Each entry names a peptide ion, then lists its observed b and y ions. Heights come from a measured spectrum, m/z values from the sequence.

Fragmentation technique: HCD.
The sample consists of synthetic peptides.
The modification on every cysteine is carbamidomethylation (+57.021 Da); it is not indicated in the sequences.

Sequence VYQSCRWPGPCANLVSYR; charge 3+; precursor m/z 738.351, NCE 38
175.119	579	y1
263.139	280	b2
338.182	100	y2
391.198	80	b3
425.214	350	y3
524.283	430	y4
540.269	180	y9^2+
617.306	160	y11^2+
637.367	240	y5
696.303	20	b11^2+
710.346	40	y12^2+
751.410	360	y6
788.396	130	y13^2+
794.361	290	b6
822.447	430	y7
868.411	240	y14^2+
911.927	999	y15^2+
975.957	879	y16^2+
980.441	100	b7
982.477	310	y8
1057.488	270	y17^2+
1077.493	30	b8
1079.530	340	y9
1134.515	100	b9
1136.552	380	y10
1233.604	689	y11
1419.684	140	y12

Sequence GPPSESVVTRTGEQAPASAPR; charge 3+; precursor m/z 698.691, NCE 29
155.081	150	b2
175.119	30	y1
252.134	30	b3
272.172	30	y2
299.669	10	y6^2+
339.166	20	b4
468.209	30	b5
555.241	20	b6
598.331	90	y6
620.823	20	y12^2+
669.368	20	y7
671.347	60	y13^2+
720.881	180	y14^2+
770.416	130	y15^2+
797.426	10	y8
813.932	250	y16^2+
878.453	90	y17^2+
921.969	170	y18^2+
970.495	999	y19^2+

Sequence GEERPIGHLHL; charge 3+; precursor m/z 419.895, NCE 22
132.102	80	y1
187.071	200	b2
236.611	20	b4^2+
260.156	50	y4^2+
269.161	70	y2
285.138	70	b5^2+
288.666	50	y5^2+
341.680	30	b6^2+
370.190	30	b7^2+
382.245	40	y3
393.735	30	y7^2+
438.720	50	b8^2+
471.785	100	y8^2+
472.215	50	b4
495.262	40	b9^2+
519.304	40	y4
536.307	999	y9^2+
563.791	300	b10^2+
569.268	10	b5
576.325	130	y5
600.828	30	y10^2+
682.352	30	b6
739.373	50	b7
786.462	20	y7
876.432	10	b8
989.516	40	b9

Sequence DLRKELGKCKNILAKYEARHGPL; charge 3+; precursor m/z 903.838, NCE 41
229.118	110	b2
229.155	320	y2
286.176	130	y3
385.219	320	b3
423.235	529	y4
470.782	180	b8^2+
513.314	130	b4
550.798	60	b9^2+
579.336	200	y5
614.845	340	b10^2+
642.357	300	b5
650.373	809	y6
671.867	310	b11^2+
728.409	210	b12^2+
755.441	180	b6
779.416	370	y7
784.951	100	b13^2+
812.462	220	b7
940.557	470	b8
942.479	919	y8
1070.574	599	y9
1100.588	110	b9
1141.611	999	y10
1212.668	70	b20^2+
1228.683	80	b10
1254.695	539	y11
1367.779	90	y12